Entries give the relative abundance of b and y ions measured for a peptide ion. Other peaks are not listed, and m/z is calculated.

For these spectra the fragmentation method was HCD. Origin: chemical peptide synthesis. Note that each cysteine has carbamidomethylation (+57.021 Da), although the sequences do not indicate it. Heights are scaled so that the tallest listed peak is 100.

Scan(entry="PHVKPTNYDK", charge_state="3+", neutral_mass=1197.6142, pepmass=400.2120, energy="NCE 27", masses=[147.113,235.119,262.140,280.171,334.187,369.177,425.203,433.224,469.248,482.759,526.762,539.246,551.288,640.294,737.346,865.441,964.510], heights=[29,84,14,7,13,22,14,12,4,14,20,15,100,17,86,27,4], assignment=["y(1)","b(2)","y(2)","b(5)^2","b(3)","y(6)^2","y(3)","y(7)^2","b(8)^2","y(8)^2","b(9)^2","y(4)","y(9)^2","y(5)","y(6)","y(7)","y(8)"])

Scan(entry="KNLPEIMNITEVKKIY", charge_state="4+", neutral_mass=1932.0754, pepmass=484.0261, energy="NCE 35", masses=[182.081,291.666,295.165,325.715,356.229,390.237,423.260,440.761,453.282,497.303,551.355,554.324,564.320,582.325,602.334,619.844,650.424,676.386,695.409,779.466,826.449,880.514,993.598,1107.641], heights=[91,5,14,5,45,3,19,20,19,20,14,61,10,100,3,50,10,10,34,7,8,28,3,2], assignment=["y(1)","b(5)^2","y(2)","y(5)^2","b(3)","y(6)^2","y(3)","y(7)^2","b(4)","y(8)^2","y(4)","y(9)^2","y(14)^3","b(5)","y(15)^3","y(10)^2","y(5)","y(11)^2","b(6)","y(6)","b(7)","y(7)","y(8)","y(9)"])

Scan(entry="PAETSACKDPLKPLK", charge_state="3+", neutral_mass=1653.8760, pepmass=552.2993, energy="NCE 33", masses=[147.113,169.097,260.197,298.140,348.244,357.250,399.187,480.708,485.345,529.235,557.257,628.855,649.824,679.379,695.481,717.287,743.900,779.419,810.508,845.382,938.603,960.409], heights=[30,55,12,28,25,84,8,61,15,7,11,9,7,33,100,11,53,67,33,7,9,8], assignment=["y(1)","b(2)","y(2)","b(3)","y(6)^2","y(3)","b(4)","b(9)^2","y(4)","b(10)^2","b(6)","y(11)^2","b(12)^2","y(12)^2","y(6)","b(7)","y(13)^2","y(14)^2","y(7)","b(8)","y(8)","b(9)"])

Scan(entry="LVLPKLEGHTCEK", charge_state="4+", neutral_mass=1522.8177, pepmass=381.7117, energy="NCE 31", masses=[147.113,213.160,276.155,337.650,366.161,367.850,400.201,430.682,436.186,437.896,487.224,537.234,551.271,599.798,656.340,674.293,731.314,860.357,973.441,1101.536], heights=[13,31,8,7,13,1,90,8,18,12,31,40,65,100,2,9,36,34,57,6], assignment=["y(1)","b(2)","y(2)","y(5)^2","y(6)^2","y(9)^3","y(10)^3","y(7)^2","y(3)","y(11)^3","y(8)^2","y(4)","y(9)^2","y(10)^2","y(11)^2","y(5)","y(6)","y(7)","y(8)","y(9)"])

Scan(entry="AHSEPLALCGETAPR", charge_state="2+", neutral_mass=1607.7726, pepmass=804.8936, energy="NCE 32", masses=[175.119,209.103,272.172,296.135,343.209,425.178,444.257,592.808,630.321,635.315,706.352,769.375,790.351,819.436,903.435,974.472,1087.556,1184.609,1313.652,1400.684], heights=[3,91,6,23,4,25,7,5,5,4,4,10,15,4,16,13,8,100,23,61], assignment=["y(1)","b(2)","y(2)","b(3)","y(3)","b(4)","y(4)","y(11)^2","y(6)","b(6)","b(7)","y(14)^2","y(7)","b(8)","y(8)","y(9)","y(10)","y(11)","y(12)","y(13)"])

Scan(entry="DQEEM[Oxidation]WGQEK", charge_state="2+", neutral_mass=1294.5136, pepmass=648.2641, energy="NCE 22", masses=[147.113,244.093,276.155,373.135,404.214,461.235,502.178,526.721,590.751,647.315,649.213,794.350,835.293,892.314,923.393,1020.373,1052.435,1149.415], heights=[13,99,22,35,11,54,19,11,10,49,24,35,17,7,57,9,100,8], assignment=["y(1)","b(2)","y(2)","b(3)","y(3)","y(4)","b(4)","y(8)^2","y(9)^2","y(5)","b(5)","y(6)","b(6)","b(7)","y(7)","b(8)","y(8)","b(9)"])

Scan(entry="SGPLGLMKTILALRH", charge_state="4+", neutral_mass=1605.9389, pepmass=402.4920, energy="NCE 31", masses=[145.061,156.077,213.135,242.114,248.653,305.195,312.178,361.737,412.261,418.257,425.262,455.951,476.309,488.302,496.299,541.829,598.371,609.383,626.882,683.424,722.467,823.515,885.486,951.610,1082.650], heights=[32,41,5,4,7,17,13,3,9,8,40,6,14,7,100,13,8,86,44,25,23,43,5,7,3], assignment=["b(2)","y(1)","y(3)^2","b(3)","y(4)^2","y(5)^2","y(2)","y(6)^2","y(7)^2","y(11)^3","y(3)","y(12)^3","y(8)^2","y(13)^3","y(4)","y(9)^2","y(10)^2","y(5)","y(11)^2","y(12)^2","y(6)","y(7)","b(9)","y(8)","y(9)"])

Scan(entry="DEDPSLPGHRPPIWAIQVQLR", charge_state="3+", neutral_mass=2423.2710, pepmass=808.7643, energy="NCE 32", masses=[175.119,245.077,360.104,457.157,515.330,544.189,657.273,660.893,738.944,756.473,835.984,884.510,891.452,941.052,984.568,1013.589,1033.094,1090.608,1320.779], heights=[16,8,12,2,2,4,7,3,3,3,5,100,2,5,9,2,13,2,4], assignment=["y(1)","b(2)","b(3)","b(4)","y(4)","b(5)","b(6)","y(11)^2","y(12)^2","y(6)","y(14)^2","y(15)^2","b(16)^2","y(16)^2","y(17)^2","y(8)","y(18)^2","y(19)^2","y(11)"])

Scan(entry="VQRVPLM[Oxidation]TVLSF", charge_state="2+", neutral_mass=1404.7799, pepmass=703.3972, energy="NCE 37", masses=[166.086,228.134,253.118,347.224,366.202,384.235,420.742,471.266,483.304,520.800,577.342,580.357,693.441,840.476,941.524,1040.592,1153.676,1178.660,1240.708], heights=[78,15,100,17,8,63,62,63,66,5,1,3,72,42,60,38,10,1,1], assignment=["y(1)","b(2)","y(2)","b(6)^2","y(3)","b(3)","b(7)^2","b(8)^2","b(4)","b(9)^2","b(10)^2","b(5)","b(6)","b(7)","b(8)","b(9)","b(10)","y(10)","b(11)"])

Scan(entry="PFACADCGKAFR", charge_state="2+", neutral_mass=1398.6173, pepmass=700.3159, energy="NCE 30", masses=[245.128,316.166,322.187,393.224,476.196,521.319,542.737,578.255,578.341,651.790,662.260,738.372,853.398,924.436,1007.407,1084.466,1155.503,1225.513,1302.572], heights=[59,34,8,13,12,3,22,58,8,49,11,39,34,50,3,64,100,3,26], assignment=["b(2)","b(3)","y(2)","y(3)","b(4)","y(4)","y(9)^2","y(10)^2","y(5)","y(11)^2","b(6)","y(6)","y(7)","y(8)","b(9)","y(9)","y(10)","b(11)","y(11)"])